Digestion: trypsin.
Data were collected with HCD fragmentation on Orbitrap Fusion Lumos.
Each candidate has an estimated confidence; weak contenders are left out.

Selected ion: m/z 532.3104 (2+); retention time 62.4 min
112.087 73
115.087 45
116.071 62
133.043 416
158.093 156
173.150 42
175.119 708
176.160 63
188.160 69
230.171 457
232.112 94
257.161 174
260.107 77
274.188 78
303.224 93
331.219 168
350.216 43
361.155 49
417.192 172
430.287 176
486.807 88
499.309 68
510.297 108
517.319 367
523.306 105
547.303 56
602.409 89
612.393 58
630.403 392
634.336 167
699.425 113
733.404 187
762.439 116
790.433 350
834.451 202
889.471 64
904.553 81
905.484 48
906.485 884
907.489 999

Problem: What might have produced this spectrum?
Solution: [TMT6plex]-TVSLC[Carbamidomethyl]VR (confidence 0.99)

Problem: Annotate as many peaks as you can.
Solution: y1+ = 175.119 | cleaved tag = 230.171 | imm C(cam) = 133.043 | b4+ = 630.403 | b3+ = 517.319 | b5+ = 790.433 | y6+ = 733.404 | b2+ = 430.287 | y2-NH3+ = 257.161 | y3-NH3+ = 417.192 | b1+ = 331.219 | y5+ = 634.336 | y1-NH3+ = 158.093 | a5+ = 762.439 | parent-H2O++ = 523.306 | int C[Carbamidomethyl]V-CO = 232.112 | a1+ = 303.224 | a4+ = 602.409 | y2+ = 274.188 | int C[Carbamidomethyl]V = 260.107 | imm R-NH3 = 112.087 | b3-H2O+ = 499.309 | b4-H2O+ = 612.393 | y4+ = 547.303 | int SLC[Carbamidomethyl] = 361.155

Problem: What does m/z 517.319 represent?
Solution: m/z 517.319 is due to b3+, that is, the first 3 residues (TVS), charge 1+.

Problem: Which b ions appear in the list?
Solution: b1, b2, b3, b4 and b5.